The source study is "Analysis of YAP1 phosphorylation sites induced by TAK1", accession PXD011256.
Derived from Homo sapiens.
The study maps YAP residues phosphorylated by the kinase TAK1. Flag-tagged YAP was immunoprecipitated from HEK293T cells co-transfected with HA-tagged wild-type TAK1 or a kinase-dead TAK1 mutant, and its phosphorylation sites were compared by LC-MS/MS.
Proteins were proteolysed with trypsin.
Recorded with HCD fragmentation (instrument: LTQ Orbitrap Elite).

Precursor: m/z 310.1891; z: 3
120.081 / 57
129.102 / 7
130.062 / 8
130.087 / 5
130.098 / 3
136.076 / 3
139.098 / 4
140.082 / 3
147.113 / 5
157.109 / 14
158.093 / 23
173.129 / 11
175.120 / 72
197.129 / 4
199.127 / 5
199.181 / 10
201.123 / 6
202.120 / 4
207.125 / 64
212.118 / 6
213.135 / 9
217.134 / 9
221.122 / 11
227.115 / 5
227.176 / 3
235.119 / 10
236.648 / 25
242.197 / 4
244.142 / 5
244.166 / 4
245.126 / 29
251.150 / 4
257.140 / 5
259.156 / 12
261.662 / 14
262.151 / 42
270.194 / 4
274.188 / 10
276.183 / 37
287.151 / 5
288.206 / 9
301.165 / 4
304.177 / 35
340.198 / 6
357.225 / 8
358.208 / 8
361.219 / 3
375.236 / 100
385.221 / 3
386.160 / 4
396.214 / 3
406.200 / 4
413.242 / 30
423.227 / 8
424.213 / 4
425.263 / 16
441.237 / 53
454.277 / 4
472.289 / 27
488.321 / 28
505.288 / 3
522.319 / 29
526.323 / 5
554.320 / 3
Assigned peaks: 175.120 is y1; 262.151 is y2; 375.236 is y3; 488.321 is y4; 304.177 is b2; 441.237 is b3; 221.122 is b3(2+); 554.320 is b4; 157.109 is y1-H2O; 158.093 is y1-NH3; 244.142 is y2-H2O; 245.126 is y2-NH3; 357.225 is y3-H2O; 358.208 is y3-NH3; 287.151 is b2-NH3; 423.227 is b3-H2O; 424.213 is b3-NH3; 212.118 is b3-H2O(2+); 276.183 is a2; 413.242 is a3; 526.323 is a4; 173.129 is int LS-CO; 199.181 is int LL-CO; 201.123 is int LS; 227.176 is int LL; 251.150 is int HL; 120.081 is imm F
Leading candidate: RFHLLSR (prob. 99%)
Modified residues: none | Molecular formula: C42H69N15O9 | Calculated mass: 927.5403 Da | Error: +5.6 ppm | Intensity explained: 64% | Bond coverage: 5 of 6 | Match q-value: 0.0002 | Organism: Homo sapiens | Residues the ladder does not order: R1-F2